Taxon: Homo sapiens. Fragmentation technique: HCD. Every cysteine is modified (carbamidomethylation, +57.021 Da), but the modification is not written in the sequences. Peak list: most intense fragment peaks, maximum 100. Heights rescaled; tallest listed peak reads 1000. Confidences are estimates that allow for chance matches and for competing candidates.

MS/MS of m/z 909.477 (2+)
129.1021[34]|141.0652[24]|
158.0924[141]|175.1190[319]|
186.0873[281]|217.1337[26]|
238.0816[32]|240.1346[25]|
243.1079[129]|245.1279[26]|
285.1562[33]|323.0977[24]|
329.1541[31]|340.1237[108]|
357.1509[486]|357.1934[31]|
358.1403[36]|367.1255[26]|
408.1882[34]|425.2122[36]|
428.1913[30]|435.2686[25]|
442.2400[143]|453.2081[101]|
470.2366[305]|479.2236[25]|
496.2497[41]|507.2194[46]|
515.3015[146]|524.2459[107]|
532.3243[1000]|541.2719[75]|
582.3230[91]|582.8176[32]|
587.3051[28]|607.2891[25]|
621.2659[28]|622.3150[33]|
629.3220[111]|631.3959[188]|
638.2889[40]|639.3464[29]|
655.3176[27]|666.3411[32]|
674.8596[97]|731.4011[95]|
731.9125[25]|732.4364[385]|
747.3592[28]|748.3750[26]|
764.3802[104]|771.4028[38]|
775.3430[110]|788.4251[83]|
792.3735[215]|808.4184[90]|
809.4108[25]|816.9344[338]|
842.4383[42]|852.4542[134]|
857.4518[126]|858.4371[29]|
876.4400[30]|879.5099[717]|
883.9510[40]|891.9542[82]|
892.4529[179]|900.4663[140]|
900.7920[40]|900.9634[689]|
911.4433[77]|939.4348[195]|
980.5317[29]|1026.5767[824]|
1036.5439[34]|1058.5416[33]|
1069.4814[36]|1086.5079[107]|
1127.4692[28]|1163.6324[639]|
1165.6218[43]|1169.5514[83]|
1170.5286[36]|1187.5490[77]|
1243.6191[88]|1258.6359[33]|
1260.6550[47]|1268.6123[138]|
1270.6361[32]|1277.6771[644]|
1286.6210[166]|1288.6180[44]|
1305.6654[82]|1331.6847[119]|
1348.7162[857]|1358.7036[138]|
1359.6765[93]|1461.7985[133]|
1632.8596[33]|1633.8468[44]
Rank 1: NAGNIANHFFTVPFLR
Assignment confidence: very strong
Modified residues: none | Calculated monoisotopic mass: 1816.9373 Da | From protein: UDP-N-acetylhexosamine pyrophosphorylase (UAP1, Q16222) | Protein positions: 324-339 | Organism: Homo sapiens
Annotated peaks:
- 175.12: y1
- 435.27: y3
- 532.32: y4
- 631.40: y5
- 732.44: y6
- 879.51: y7
- 1026.58: y8
- 1163.63: y9
- 582.32: y9^2+
- 1277.68: y10
- 639.35: y10^2+
- 1348.72: y11
- 674.86: y11^2+
- 1461.80: y12
- 731.40: y12^2+
- 788.43: y13^2+
- 1632.86: y14
- 816.93: y14^2+
- 852.45: y15^2+
- 186.09: b2
- 243.11: b3
- 357.15: b4
- 470.24: b5
- 541.27: b6
- 655.32: b7
- 792.37: b8
- 939.43: b9
- 1086.51: b10
- 1187.55: b11
- 1286.62: b12
- 515.30: y4-NH3
- 1260.66: y10-NH3
- 1331.68: y11-NH3
- 666.34: y11-NH3^2+
- 808.42: y14-NH3^2+
- 340.12: b4-NH3
- 453.21: b5-NH3
- 524.25: b6-NH3
- 638.29: b7-NH3
- 775.34: b8-NH3
- 1069.48: b10-NH3
- 1169.55: b11-H2O
- 1170.53: b11-NH3
- 1268.61: b12-H2O
- 158.09: a2
- 329.15: a4
- 442.24: a5
- 764.38: a8
- 911.44: a9
- 1258.64: a12
- 900.47: precursor-H2O^2+
- 900.96: precursor-NH3^2+
- 217.13: int(PF-CO)
- 245.13: int(PF)
- 285.16: int(GNI)